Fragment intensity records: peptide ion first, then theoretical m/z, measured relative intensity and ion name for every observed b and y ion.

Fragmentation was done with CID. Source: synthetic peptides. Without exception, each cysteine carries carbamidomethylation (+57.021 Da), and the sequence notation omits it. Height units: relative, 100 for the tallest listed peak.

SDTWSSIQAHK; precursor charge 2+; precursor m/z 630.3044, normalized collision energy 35
BEGIN PEAKS
203.07  2 <b2>
284.17  8 <y2>
304.11  11 <b3>
342.20  1 <y6 2+>
355.21  13 <y3>
478.75  17 <y8 2+>
483.27  20 <y4>
490.19  5 <b4>
529.27  98 <y9 2+>
557.25  1 <b10 2+>
577.23  7 <b5>
586.79  8 <y10 2+>
596.35  17 <y5>
664.26  3 <b6>
683.38  40 <y6>
770.42  100 <y7>
777.34  4 <b7>
905.40  3 <b8>
956.49  27 <y8>
976.44  5 <b9>
1057.54  4 <y9>
1113.50  19 <b10>
1172.57  1 <y10>
END PEAKS

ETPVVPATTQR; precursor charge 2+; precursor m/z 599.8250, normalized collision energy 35
BEGIN PEAKS
175.12  1 <y1>
231.10  1 <b2>
303.18  1 <y2>
328.15  1 <b3>
337.19  1 <y6 2+>
386.72  1 <y7 2+>
404.23  2 <y3>
427.22  3 <b4>
436.25  1 <y8 2+>
484.78  100 <y9 2+>
505.27  1 <y4>
526.29  27 <b5>
535.30  1 <y10 2+>
576.31  1 <y5>
623.34  1 <b6>
673.36  100 <y6>
694.38  1 <b7>
772.43  9 <y7>
795.42  1 <b8>
871.50  1 <y8>
896.47  1 <b9>
968.55  4 <y9>
1024.53  1 <b10>
END PEAKS

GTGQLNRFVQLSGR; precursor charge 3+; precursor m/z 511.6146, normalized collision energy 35
BEGIN PEAKS
159.08  3 <b2>
160.09  1 <y3 2+>
175.12  1 <y1>
216.63  2 <y4 2+>
232.14  8 <y2>
280.66  7 <y5 2+>
319.17  33 <y3>
330.20  5 <y6 2+>
344.16  5 <b4>
364.20  3 <b7 2+>
432.26  49 <y4>
437.73  11 <b8 2+>
457.24  9 <b5>
481.78  16 <y8 2+>
487.26  45 <b9 2+>
538.80  60 <y9 2+>
551.29  26 <b10 2+>
560.32  100 <y5>
571.28  2 <b6>
595.34  67 <y10 2+>
607.84  27 <b11 2+>
651.35  25 <b12 2+>
659.37  23 <y11 2+>
659.38  23 <y6>
679.86  9 <b13 2+>
687.88  77 <y12 2+>
727.38  6 <b7>
738.41  1 <y13 2+>
806.45  3 <y7>
874.45  5 <b8>
962.55  1 <y8>
973.52  7 <b9>
1101.58  1 <b10>
END PEAKS

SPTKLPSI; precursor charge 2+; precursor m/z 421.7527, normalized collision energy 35
BEGIN PEAKS
132.10  7 <y1>
185.09  57 <b2>
219.13  8 <y2>
264.16  1 <b5 2+>
279.19  1 <y5 2+>
286.14  3 <b3>
312.69  3 <b6 2+>
316.19  23 <y3>
329.71  12 <y6 2+>
356.21  11 <b7 2+>
378.24  100 <y7 2+>
414.23  6 <b4>
429.27  10 <y4>
527.32  19 <b5>
557.37  18 <y5>
624.37  8 <b6>
658.41  73 <y6>
711.40  20 <b7>
755.47  6 <y7>
END PEAKS

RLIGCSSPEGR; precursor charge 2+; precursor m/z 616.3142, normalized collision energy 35
BEGIN PEAKS
175.12  2 <y1>
232.14  62 <y2>
270.19  2 <b2>
273.14  1 <y5 2+>
300.67  1 <b5 2+>
344.18  1 <b6 2+>
361.18  1 <y3>
383.28  4 <b3>
387.70  1 <b7 2+>
396.67  1 <y7 2+>
425.18  1 <y8 2+>
436.23  1 <b8 2+>
440.30  4 <b4>
458.24  10 <y4>
481.72  1 <y9 2+>
529.26  1 <b10 2+>
538.26  1 <y10 2+>
545.27  7 <y5>
600.33  7 <b5>
632.30  6 <y6>
687.36  7 <b6>
774.39  36 <b7>
792.33  4 <y7>
849.35  15 <y8>
871.45  2 <b8>
962.44  19 <y9>
1000.49  100 <b9>
1057.51  16 <b10>
1075.52  27 <y10>
END PEAKS